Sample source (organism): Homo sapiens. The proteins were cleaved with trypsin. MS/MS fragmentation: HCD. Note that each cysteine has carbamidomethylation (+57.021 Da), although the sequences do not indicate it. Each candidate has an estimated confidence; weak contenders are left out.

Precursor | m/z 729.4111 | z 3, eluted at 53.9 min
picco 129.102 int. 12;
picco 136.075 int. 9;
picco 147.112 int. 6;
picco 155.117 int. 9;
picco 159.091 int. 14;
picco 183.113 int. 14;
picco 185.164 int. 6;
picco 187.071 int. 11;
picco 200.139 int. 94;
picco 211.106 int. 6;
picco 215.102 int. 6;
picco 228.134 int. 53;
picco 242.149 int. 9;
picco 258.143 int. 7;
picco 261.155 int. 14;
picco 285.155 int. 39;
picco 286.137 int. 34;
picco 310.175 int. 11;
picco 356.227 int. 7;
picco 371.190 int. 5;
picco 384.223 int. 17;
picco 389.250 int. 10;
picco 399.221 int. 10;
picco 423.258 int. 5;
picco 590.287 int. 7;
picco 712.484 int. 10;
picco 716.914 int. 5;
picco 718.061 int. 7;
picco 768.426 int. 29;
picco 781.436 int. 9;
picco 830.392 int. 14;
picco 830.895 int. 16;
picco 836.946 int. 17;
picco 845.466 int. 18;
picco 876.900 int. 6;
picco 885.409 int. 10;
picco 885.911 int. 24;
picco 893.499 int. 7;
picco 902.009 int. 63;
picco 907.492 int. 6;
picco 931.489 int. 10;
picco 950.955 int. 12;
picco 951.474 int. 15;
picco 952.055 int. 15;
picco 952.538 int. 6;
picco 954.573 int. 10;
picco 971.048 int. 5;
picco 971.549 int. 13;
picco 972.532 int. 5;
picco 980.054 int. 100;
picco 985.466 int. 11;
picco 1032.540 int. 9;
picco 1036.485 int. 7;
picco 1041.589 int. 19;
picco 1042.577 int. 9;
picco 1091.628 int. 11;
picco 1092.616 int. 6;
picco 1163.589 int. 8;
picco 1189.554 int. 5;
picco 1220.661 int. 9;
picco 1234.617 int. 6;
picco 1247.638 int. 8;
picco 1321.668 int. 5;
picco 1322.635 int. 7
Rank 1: NLGVIQELVEHGANPLLKNK (confident)
Theoretical neutral mass: 2185.2219 Da
Matched intensity: 54%
Taxon: Homo sapiens
Assignments:
picco 129.102 int. 12 [y1-H2O+];
picco 136.075 int. 9 [?];
picco 147.112 int. 6 [y1+];
picco 155.117 int. 9 [?];
picco 159.091 int. 14 [?];
picco 183.113 int. 14 [?];
picco 185.164 int. 6 [?];
picco 187.071 int. 11 [?];
picco 200.139 int. 94 [a2+];
picco 211.106 int. 6 [b2-NH3+];
picco 215.102 int. 6 [?];
picco 228.134 int. 53 [b2+];
picco 242.149 int. 9 [internal IQ];
picco 258.143 int. 7 [?];
picco 261.155 int. 14 [y2+];
picco 285.155 int. 39 [b3+];
picco 286.137 int. 34 [?];
picco 310.175 int. 11 [?];
picco 356.227 int. 7 [a4+];
picco 371.190 int. 5 [internal IQE];
picco 384.223 int. 17 [b4+];
picco 389.250 int. 10 [y3+];
picco 399.221 int. 10 [?];
picco 423.258 int. 5 [?];
picco 590.287 int. 7 [?];
picco 712.484 int. 10 [?];
picco 716.914 int. 5 [y13++];
picco 718.061 int. 7 [?];
picco 768.426 int. 29 [?];
picco 781.436 int. 9 [y14++];
picco 830.392 int. 14 [?];
picco 830.895 int. 16 [?];
picco 836.946 int. 17 [y15-NH3++];
picco 845.466 int. 18 [y15++];
picco 876.900 int. 6 [?];
picco 885.409 int. 10 [?];
picco 885.911 int. 24 [?];
picco 893.499 int. 7 [y16-NH3++];
picco 902.009 int. 63 [y16++];
picco 907.492 int. 6 [?];
picco 931.489 int. 10 [?];
picco 950.955 int. 12 [?];
picco 951.474 int. 15 [?];
picco 952.055 int. 15 [?];
picco 952.538 int. 6 [?];
picco 954.573 int. 10 [y9+];
picco 971.048 int. 5 [y18-H2O++];
picco 971.549 int. 13 [?];
picco 972.532 int. 5 [?];
picco 980.054 int. 100 [y18++];
picco 985.466 int. 11 [?];
picco 1032.540 int. 9 [?];
picco 1036.485 int. 7 [?];
picco 1041.589 int. 19 [?];
picco 1042.577 int. 9 [?];
picco 1091.628 int. 11 [y10+];
picco 1092.616 int. 6 [?];
picco 1163.589 int. 8 [?];
picco 1189.554 int. 5 [?];
picco 1220.661 int. 9 [y11+];
picco 1234.617 int. 6 [?];
picco 1247.638 int. 8 [?];
picco 1321.668 int. 5 [?];
picco 1322.635 int. 7 [?]